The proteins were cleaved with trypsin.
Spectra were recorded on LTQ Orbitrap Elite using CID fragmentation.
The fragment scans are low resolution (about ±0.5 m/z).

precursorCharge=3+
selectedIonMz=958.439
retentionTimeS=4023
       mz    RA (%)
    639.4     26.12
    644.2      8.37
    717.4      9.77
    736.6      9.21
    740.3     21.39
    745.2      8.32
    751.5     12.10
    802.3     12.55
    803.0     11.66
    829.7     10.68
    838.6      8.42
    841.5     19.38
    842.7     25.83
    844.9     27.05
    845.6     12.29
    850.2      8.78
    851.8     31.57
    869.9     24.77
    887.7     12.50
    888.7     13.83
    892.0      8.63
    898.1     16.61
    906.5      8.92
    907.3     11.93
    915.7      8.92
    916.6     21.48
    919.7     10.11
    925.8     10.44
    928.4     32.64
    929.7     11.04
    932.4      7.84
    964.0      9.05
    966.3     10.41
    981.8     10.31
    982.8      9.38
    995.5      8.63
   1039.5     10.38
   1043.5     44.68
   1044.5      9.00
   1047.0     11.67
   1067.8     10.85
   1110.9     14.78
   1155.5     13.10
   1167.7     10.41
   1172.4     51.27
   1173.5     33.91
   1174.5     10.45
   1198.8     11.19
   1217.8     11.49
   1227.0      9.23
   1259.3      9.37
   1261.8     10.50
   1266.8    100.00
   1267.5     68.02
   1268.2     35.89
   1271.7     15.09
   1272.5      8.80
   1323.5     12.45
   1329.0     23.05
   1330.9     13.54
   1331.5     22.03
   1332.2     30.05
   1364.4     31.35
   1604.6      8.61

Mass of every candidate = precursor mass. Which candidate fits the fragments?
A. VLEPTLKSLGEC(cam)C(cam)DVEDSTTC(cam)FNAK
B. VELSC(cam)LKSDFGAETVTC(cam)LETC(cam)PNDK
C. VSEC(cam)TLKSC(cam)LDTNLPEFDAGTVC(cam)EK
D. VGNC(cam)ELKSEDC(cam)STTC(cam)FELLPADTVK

Best fit: A
Count the b and y ions that match: 20 for A, 4 for B, 3 for C and 4 for D.

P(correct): 99%
Labelled peaks:
- y5, 639.4
- y6, 740.3
- b14++, 802.3
- y7, 841.5
- y22+++ or y14-H2O++, 844.9
- b15++, 851.8
- y24+++, 925.8
- y8, 928.4
- b9, 981.8
- y9, 1043.5
- y9 isotope, 1044.5
- y18++, 1047.0
- b19++, 1067.8
- y19++, 1110.9
- y10-NH3, 1155.5
- b11 or y20++, 1167.7
- y10, 1172.4
- y10 isotope, 1173.5
- y22++, 1266.8
- b22++ or y11, 1271.7
- b23++, 1329.0
- y23++, 1331.5
- b24++, 1364.4